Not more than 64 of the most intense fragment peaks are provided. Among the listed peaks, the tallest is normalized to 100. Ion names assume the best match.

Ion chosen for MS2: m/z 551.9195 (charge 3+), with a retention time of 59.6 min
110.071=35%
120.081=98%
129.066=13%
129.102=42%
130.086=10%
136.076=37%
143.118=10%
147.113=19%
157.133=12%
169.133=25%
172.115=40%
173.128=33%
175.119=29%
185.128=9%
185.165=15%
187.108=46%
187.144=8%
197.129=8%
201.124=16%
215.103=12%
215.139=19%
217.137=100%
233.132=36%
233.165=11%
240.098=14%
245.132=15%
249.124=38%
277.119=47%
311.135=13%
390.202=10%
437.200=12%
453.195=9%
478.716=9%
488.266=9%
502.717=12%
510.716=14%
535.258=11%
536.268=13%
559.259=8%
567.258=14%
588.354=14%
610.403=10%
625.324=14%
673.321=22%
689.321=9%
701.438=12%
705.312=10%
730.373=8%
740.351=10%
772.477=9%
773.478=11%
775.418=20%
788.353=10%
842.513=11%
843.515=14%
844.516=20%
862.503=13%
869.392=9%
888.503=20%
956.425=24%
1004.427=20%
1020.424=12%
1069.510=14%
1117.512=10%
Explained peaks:
* 175.119 = y1 +R
* 437.200 = y3 +MM
* 536.268 = y4 +V
* 673.321 = y5 +H
* 788.353 = y6 +D
* 1004.427 = y8 +SE
* 502.717 = y8(2+)
* 1117.512 = y9 +L
* 559.259 = y9(2+)
* 197.129 = b2-64
* 233.132 = a2
* 390.202 = int. IFE
* 110.071 = imm H
* 120.081 = imm F
Call: M[+15.9949]IFELSEDHVMMR, speculative, 35%; else MIFELSEDHVM[+15.9949]MR, speculative, 35%; else MIFELSEDHVMM[+15.9949]R, speculative, 25%
These differ only in where the modification sits.

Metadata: Enzyme used for proteolysis: trypsin. The measurements used Orbitrap Exploris 480 as the mass spectrometer and HCD for fragmentation.